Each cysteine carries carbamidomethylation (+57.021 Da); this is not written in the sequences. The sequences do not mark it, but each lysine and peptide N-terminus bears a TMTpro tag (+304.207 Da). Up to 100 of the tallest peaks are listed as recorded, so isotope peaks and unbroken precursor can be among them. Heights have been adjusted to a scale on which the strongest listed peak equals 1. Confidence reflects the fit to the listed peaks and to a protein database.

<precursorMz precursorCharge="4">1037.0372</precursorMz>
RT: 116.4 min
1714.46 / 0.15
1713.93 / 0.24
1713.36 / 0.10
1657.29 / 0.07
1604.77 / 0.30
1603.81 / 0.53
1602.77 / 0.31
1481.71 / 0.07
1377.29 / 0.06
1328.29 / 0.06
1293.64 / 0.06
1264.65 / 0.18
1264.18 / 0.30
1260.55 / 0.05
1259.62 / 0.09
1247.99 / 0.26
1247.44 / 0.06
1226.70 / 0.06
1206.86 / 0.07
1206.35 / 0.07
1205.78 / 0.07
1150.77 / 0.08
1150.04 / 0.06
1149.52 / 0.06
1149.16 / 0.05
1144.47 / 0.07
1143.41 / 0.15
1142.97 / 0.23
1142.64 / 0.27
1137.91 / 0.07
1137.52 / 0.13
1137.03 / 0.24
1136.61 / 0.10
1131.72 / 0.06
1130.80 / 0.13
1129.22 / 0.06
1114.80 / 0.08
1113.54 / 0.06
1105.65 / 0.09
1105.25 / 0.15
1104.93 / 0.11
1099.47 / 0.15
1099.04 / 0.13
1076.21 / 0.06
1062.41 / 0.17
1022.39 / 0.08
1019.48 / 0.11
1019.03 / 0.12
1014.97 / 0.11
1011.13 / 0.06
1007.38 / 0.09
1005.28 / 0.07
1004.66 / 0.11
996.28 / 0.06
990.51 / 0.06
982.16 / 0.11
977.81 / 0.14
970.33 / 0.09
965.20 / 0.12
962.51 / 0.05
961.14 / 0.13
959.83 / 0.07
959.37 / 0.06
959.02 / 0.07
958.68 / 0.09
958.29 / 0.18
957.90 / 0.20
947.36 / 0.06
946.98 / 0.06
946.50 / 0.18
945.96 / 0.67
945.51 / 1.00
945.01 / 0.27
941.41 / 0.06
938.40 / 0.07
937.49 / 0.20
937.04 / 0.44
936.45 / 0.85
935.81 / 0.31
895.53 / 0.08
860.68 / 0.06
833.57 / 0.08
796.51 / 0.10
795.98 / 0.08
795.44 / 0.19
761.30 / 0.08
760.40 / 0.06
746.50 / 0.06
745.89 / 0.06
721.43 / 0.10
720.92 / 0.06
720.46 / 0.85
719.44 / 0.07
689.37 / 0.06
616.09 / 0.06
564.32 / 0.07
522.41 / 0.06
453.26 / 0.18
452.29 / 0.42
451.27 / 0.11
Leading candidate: ALDELMDGDIIVFQKDDPENDNSELPTAK
Match confidence: 99%
Lower-ranked matches: nothing close
Modified residues: only the fixed ones; Molecular formula: C162[13C]21H293N37[15N]6O62S; Precursor error: -3.5 ppm; Bonds covered: 12 of 28; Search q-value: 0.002; Protein match: Ubiquitin carboxyl-terminal hydrolase 7 (USP7, H9FZM1); Location: 756-784; Species: Macaca mulatta; Precursor neutral mass: 4144.120 Da
Annotated peaks:
- 945.51: y6-NH3
- 720.46: y4
- 1264.18: b17^2
- 1264.65: b9
- 451.27: y1
- 1713.36: b25^2
- 833.57: y5
- 761.30: y15^3 or y11^2
- 1206.86: b16^2
- 522.41: y2
- 1149.52: b8
- 1328.29: y18^2
- 1377.29: b19^2
- 1149.16: b15^2
- 962.51: y6

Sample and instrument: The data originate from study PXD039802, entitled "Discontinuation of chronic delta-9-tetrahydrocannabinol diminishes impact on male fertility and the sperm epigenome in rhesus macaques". Origin (species): Macaca mulatta. Seminal fluid proteins digested on S-Trap micro with trypsin, labelled with TMTpro 18-plex in two plexes with pooled references; 2D reversed-phase fractionation (20 fractions), 140-min LC, Orbitrap Fusion SPS-MS3. Experimental condition: run type: fraction series; material: seminal fluid; mixed conditions: pre-THC, moderate THC, heavy THC and post-discontinuation samples plus pooled reference. Cleaved with trypsin. Spectrometer: Orbitrap Fusion. Fragment masses are of low resolution, good to about 0.5 m/z.